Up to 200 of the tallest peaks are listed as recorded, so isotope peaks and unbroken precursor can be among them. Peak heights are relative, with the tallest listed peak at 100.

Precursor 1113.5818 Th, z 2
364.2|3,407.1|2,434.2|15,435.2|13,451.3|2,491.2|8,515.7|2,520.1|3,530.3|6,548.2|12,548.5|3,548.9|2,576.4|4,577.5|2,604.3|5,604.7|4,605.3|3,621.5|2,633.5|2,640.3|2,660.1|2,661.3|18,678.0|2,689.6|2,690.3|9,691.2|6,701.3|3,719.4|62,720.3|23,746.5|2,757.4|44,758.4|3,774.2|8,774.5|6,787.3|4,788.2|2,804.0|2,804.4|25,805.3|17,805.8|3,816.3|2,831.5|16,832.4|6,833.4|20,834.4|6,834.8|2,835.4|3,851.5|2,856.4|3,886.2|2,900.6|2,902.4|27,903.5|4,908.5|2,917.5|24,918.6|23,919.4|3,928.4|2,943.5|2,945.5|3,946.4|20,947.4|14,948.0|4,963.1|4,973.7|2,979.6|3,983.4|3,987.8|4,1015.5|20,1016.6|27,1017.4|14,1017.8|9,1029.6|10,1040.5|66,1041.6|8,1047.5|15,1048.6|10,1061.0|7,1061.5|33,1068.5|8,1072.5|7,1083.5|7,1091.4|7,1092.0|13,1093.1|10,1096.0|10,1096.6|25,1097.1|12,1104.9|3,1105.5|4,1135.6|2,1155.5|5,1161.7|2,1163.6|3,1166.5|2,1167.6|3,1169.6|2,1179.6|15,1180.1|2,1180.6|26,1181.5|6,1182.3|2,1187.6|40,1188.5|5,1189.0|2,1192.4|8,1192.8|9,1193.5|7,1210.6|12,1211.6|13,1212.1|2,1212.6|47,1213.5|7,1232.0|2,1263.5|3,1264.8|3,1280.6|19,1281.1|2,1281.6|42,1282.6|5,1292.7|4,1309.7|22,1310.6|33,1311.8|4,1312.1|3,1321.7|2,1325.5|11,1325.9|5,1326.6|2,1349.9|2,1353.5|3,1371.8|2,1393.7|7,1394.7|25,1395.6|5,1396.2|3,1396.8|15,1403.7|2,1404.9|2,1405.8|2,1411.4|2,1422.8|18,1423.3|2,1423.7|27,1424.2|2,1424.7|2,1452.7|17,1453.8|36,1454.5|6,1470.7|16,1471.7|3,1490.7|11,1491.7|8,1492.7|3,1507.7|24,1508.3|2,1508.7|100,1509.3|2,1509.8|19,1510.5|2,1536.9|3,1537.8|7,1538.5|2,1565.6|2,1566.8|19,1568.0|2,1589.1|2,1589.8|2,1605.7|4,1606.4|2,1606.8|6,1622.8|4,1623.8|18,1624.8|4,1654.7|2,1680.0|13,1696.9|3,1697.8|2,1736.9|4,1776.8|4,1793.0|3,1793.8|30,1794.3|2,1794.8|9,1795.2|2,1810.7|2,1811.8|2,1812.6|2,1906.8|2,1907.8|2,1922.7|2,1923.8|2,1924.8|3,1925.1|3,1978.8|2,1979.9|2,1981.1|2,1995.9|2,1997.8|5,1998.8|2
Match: [TMTpro]-EGLDNLTYVINC[Carbamidomethyl]NLQR
How sure: confident, 99%
Other possibilities: n/a
Modified residues: a TMTpro tag on the N-terminus and carbamidomethylation on C12
Calculated monoisotopic mass: 2225.1435 Da
Error: +2.5 ppm
Intensity explained: 28%
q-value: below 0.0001
Organism: Streptomyces formicae
Observed mass: 2225.149 Da
Order not shown by the fragments: N13-R16
Assignments:
b(4)	719.4
b(13)-NH3	1793.8
y(8)	1016.6
y(6)	804.4
y(7)	917.5
y(12)	1507.7
b(4) iso1	720.3
b(9)	1309.7
b(6)	946.4
b(5)	833.4
y(10)	1280.6
b(10)	1422.8
b(7)	1047.5
y(9)	1179.6
b(1)	434.2
b(6) iso1	947.4
y(8) iso1	1017.4
b(8)	1210.6
y(12)-NH3	1490.7
b(7)-H2O	1029.6
b(7) iso1	1048.6
y(5)	690.3
b(2)	491.2
y(12)-NH3 iso1	1491.7
y(11)	1393.7
y(4)	530.3
b(5) iso1	834.4
b(3)	604.3
a(3)	576.4
y(13)-NH3	1605.7
y(13)	1622.8
y(6)-NH3	787.3
b(9)-NH3	1292.7
b(4)-H2O	701.3
b(12)	1696.9
b(11)	1536.9
y(6)-NH3 iso1	788.2
b(14)-NH3	1906.8
b(12) iso1	1697.8
b(14)-NH3 iso1	1907.8

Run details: Sample origin: Streptomyces formicae. The sample: material: whole-cell biomass; medium: SFM agar; time: 5 days growth. Proteins were cut into peptides with trypsin. How were the spectra acquired? On Orbitrap Eclipse, using CID. Fragment tolerance: 0.5 m/z.